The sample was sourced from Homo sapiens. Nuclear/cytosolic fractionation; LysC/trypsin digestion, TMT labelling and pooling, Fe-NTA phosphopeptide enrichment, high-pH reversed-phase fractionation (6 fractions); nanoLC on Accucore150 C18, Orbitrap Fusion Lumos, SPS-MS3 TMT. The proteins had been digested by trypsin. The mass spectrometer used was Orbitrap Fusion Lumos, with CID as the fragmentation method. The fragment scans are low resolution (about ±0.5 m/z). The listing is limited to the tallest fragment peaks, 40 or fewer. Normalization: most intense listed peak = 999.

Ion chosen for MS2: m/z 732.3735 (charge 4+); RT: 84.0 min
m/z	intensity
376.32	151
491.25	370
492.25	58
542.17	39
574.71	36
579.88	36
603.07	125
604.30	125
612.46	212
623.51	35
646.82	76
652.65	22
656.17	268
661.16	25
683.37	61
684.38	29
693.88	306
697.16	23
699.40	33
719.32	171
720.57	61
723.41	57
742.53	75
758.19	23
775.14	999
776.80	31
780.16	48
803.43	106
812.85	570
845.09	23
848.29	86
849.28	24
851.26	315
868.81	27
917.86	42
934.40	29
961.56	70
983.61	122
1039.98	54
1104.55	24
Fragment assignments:
y1 +K(tmt) 376.32
y2 +D 491.25
y3 +L 604.30
y4 +D 719.32
y5 +E 848.29
y6 +L 961.56
b5 758.19
b13(2+) 917.86
b13(3+) 612.46
b14(2+) +M 983.61
b14(3+) 656.17
b15(2+) +L 1039.98
b15(3+) 693.88
b16(2+) +E 1104.55
b17(3+) +D 775.14
b19(3+) +LD 851.26
y11-H2O(2+) 803.43
b13-H3PO4(2+) 868.81
b14-H3PO4(2+) 934.40
y2 13C 492.25
y5 13C 849.28
Likeliest peptide: (tmt)-LDGENIYIRHS(ph)NLMLEDLDK(tmt), 0.95
PTMs: a TMT 6/10/11-plex tag on the N-terminus, phosphorylation on S11 and a TMT 6/10/11-plex tag on K20
Formula: C119[13C]8H207N30[15N]2O42PS
Calculated mass: 2925.4713 Da
Error: -2.2 ppm
Matched intensity: 72%
Bonds covered: 8 of 19
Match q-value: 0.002
From protein: Protein 4.1 (EPB41, P11171)
Location: 654-673
Neutral mass: 2925.465 Da
Order taken from the database: L1-N5, I6-L13